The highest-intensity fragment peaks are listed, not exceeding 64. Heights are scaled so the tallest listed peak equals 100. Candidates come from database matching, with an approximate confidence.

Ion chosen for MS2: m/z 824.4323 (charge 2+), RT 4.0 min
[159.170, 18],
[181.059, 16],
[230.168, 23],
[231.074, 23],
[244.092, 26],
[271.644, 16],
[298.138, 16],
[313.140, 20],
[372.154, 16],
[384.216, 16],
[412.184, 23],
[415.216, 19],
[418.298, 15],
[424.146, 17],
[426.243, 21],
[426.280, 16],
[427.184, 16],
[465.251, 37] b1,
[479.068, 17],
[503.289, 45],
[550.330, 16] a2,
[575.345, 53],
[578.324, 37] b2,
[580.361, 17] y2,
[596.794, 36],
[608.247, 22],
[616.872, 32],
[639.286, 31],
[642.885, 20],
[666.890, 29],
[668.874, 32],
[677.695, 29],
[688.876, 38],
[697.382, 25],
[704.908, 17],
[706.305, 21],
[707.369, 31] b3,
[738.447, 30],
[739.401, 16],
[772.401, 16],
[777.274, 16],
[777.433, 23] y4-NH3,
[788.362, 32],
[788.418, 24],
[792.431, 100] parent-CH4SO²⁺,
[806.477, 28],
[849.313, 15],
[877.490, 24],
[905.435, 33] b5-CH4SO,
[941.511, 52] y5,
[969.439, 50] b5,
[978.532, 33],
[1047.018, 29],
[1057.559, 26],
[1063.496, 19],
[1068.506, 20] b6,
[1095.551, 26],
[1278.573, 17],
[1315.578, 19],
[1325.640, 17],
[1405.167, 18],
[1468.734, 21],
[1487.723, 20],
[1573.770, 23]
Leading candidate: [TMTpro]-C[Carbamidomethyl]LEM[Oxidation]DVEK[TMTpro] (prob. 98%)
Formula: C57[13C]14H120N12[15N]4O23S2; Monoisotopic mass: 1646.8505 Da; Error: -0.3 ppm; Cleavages seen: 5 of 7

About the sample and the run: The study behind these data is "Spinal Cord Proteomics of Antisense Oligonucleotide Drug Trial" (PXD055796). The sample analysed here came from Homo sapiens. The sample: run type: fraction series; material: spinal cord tissue; extract: high-pH reversed-phase peptide fraction; fraction: 57. Protein digestion was performed with trypsin. MS instrument: Orbitrap Astral | fragmentation: HCD.